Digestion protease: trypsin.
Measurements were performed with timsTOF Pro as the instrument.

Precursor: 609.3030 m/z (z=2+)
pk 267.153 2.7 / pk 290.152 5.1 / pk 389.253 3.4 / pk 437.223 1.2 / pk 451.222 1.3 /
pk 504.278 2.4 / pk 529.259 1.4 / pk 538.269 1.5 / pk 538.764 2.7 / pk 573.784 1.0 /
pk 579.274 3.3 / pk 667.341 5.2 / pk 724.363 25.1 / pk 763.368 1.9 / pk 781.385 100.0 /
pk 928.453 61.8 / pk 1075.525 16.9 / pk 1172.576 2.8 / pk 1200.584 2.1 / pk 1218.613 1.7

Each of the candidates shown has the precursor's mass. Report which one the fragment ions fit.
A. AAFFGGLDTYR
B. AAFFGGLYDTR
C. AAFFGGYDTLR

C, sequence AAFFGGYDTLR.

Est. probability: 99%
Matched peaks: y3 at 389.253 | y4 at 504.278 | y5 at 667.341 | y6 at 724.363 | y7 at 781.385 | y8 at 928.453 | y9 at 1075.525 | y9++ at 538.269 | y10++ at 573.784 | b3 at 290.152 | b4 at 437.223 | y7-H2O at 763.368 | y9-H2O++ at 529.259